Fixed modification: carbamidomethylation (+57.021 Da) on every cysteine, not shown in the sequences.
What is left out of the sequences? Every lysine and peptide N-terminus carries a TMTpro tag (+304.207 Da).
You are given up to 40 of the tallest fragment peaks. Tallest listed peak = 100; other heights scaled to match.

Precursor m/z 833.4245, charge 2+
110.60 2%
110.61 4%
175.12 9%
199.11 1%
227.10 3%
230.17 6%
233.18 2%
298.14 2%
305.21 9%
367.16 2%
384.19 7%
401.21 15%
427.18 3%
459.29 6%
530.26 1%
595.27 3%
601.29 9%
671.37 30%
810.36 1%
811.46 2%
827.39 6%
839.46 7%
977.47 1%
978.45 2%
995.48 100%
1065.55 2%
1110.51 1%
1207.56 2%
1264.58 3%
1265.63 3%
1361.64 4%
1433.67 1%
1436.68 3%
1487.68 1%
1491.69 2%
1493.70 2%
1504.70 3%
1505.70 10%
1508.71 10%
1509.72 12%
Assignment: PGPDPAPEAEPER
Confidence: very high
Runners-up: n/a
Modifications: only the fixed ones; Formula: C66[13C]7H113N17[15N]2O25; Calculated mass: 1664.8331 Da; Mass error: +0.8 ppm; Explained intensity: 79%; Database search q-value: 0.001; Taxon: Homo sapiens; Observed mass: 1664.834 Da; Order not shown by the fragments: P5-A6, P7-E8, P11-E12
Interpreted peaks: y1 at 175.12, y3 at 401.21, y4 at 530.26, y5 at 601.29, y7 at 827.39, y9 at 995.48, y10 at 1110.51, y11 at 1207.56, y12 at 1264.58, b2 at 459.29, b4 at 671.37, b6 at 839.46, b8 at 1065.55, b10 at 1265.63, y3-NH3 at 384.19, y7-NH3 at 810.36, y9-H2O at 977.47, y9-NH3 at 978.45, y11-H2O^2 at 595.27, a6 at 811.46, internal PE-CO at 199.11, internal PE at 227.10, internal APE at 298.14, internal GPDP at 367.16, internal PEAE at 427.18, cleaved tag at 305.21

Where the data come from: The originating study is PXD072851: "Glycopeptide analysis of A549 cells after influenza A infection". The sample: organism: Homo sapiens; influenza A virus; strain: A549; material: cells; fraction: F14. Digestion protease: trypsin. Ion dissociation was performed by HCD.